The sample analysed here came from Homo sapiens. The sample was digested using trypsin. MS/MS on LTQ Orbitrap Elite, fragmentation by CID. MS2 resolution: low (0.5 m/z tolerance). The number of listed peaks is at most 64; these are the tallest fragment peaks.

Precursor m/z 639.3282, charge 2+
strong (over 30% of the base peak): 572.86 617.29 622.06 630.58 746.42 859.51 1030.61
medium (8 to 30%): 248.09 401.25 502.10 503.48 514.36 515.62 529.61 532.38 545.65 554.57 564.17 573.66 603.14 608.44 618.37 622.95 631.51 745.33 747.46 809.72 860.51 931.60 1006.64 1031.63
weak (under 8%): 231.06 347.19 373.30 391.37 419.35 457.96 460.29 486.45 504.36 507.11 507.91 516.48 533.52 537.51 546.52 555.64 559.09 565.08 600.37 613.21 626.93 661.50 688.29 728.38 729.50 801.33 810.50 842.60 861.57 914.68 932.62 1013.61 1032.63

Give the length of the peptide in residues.
11 amino acid residues.

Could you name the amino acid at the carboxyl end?
Residue: aspartate (D).

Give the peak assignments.
630.58 precursor-H2O++
746.42 y6
1030.61 b9
572.86 b10++
859.51 y7
617.29 y5
1031.63 b9 13C
747.46 y6 13C
860.51 y7 13C
514.36 b5-H2O
248.09 y2
931.60 b8
532.38 b5
554.57 y9++
1006.64 y8
401.25 b4-H2O
618.37 y5 13C
932.62 b8 13C
419.35 b4
661.50 b6
1013.61 b9-NH3
347.19 y3
600.37 y5-NH3
728.38 y6-H2O
231.06 y2-NH3
391.37 a4

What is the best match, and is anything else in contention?
1. LGTFLENRVND - 99%

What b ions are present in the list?
b4, b5, b6, b8, b9 and b10.

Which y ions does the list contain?
y2, y3, y5, y6, y7, y8 and y9.

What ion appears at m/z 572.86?
m/z 572.86 is assigned as b10++, that is, the first 10 residues (LGTFLENRVN), charge 2+.